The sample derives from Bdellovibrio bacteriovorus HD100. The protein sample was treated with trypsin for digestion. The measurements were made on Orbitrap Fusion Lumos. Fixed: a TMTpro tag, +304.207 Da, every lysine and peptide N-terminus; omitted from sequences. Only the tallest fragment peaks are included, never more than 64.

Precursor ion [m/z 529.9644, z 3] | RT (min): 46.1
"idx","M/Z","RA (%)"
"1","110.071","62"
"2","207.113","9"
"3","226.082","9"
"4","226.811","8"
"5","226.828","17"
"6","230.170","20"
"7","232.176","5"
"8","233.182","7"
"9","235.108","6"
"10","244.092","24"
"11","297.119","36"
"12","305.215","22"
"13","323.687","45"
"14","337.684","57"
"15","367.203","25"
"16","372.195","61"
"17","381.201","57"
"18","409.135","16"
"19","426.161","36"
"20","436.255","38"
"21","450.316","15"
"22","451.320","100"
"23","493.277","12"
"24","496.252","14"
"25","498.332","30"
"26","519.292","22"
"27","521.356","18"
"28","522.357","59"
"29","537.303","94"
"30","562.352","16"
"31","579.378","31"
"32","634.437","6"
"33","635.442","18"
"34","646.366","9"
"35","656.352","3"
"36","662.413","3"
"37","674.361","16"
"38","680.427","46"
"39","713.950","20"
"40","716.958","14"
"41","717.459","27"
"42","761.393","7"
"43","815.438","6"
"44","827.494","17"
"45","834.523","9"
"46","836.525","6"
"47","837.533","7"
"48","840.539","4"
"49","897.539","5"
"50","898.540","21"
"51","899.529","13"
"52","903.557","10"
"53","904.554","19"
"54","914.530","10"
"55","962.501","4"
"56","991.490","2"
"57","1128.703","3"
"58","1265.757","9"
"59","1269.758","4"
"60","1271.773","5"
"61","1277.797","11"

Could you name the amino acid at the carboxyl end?
K, that is, lysine.

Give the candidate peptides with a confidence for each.
MTHSFTQK, confident

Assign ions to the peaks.
- y(1), 451.320
- y(2), 579.378
- y(3), 680.427
- y(4), 827.494
- y(5), 914.530
- b(1), 436.255
- b(2), 537.303
- b(3), 674.361
- b(3) 2+, 337.684
- b(4), 761.393
- b(4) 2+, 381.201
- y(2)-NH3, 562.352
- y(3)-H2O, 662.413
- b(2)-H2O, 519.292
- b(3)-H2O, 656.352
- b(4)-H2O 2+, 372.195
- b(6)-H2O, 991.490
- b(6)-H2O 2+, 496.252
- a(3), 646.366
- internal SF-CO, 207.113
- internal SF, 235.108
- imm(H), 110.071
- whole tag, 305.215

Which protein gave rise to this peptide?
Transcriptional regulator, AraC family (araC, Q6MPN7), residues 1 to 8.

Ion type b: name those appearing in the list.
b1, b2, b3 and b4.

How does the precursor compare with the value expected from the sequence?
The calculated m/z is 529.9651, so the error is -1.4 ppm.